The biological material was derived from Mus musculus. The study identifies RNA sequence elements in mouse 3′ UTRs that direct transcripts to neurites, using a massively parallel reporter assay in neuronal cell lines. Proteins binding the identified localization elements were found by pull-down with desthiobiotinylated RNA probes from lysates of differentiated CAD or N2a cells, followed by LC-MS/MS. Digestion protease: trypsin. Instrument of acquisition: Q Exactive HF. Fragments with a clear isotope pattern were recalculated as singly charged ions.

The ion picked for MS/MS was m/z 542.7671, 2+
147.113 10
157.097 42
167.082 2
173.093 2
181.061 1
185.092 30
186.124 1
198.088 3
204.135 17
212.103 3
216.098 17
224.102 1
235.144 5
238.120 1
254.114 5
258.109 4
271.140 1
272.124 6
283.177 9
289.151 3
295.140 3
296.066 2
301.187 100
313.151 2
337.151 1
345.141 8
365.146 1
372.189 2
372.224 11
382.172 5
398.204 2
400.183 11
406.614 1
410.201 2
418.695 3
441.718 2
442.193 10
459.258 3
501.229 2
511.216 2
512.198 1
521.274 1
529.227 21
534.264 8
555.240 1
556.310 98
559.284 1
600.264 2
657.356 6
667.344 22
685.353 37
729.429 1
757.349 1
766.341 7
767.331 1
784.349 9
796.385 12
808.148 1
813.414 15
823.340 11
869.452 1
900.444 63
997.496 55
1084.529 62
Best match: SPSQEPSAPGK
ID confidence: very strong, 99%
Other contenders: none close
Modified residues: none; Molecular formula: C45H73N13O18; Monoisotopic mass: 1083.5197 Da; Error: -0.0 ppm; Explained intensity: 92%; Cleavages seen: 10 of 10; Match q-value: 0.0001; Protein's organism: Mus musculus; Residues whose order the peaks leave open: none
Fragment assignments: 147.113 y1; 204.135 y2; 301.187 y3; 372.224 y4; 459.258 y5; 556.310 y6; 685.353 y7; 813.414 y8; 900.444 y9; 997.496 y10; 185.092 b2; 272.124 b3; 400.183 b4; 529.227 b5; 784.349 b8; 186.124 y2-H2O; 283.177 y3-H2O; 667.344 y7-H2O; 796.385 y8-NH3; 398.204 y8-H2O++; 441.718 y9-H2O++; 167.082 b2-H2O; 254.114 b3-H2O; 382.172 b4-H2O; 511.216 b5-H2O; 512.198 b5-NH3; 766.341 b8-H2O; 157.097 a2; 372.189 a4; 501.229 a5; 1084.529 precursor; 198.088 internal-SQ-H2O; 216.098 internal-SQ; 258.109 internal-QE; 295.140 internal-PSQ-H2O; 313.151 internal-PSQ; 345.141 internal-SQE; 410.201 internal-PSAPG; 442.193 internal-PSQE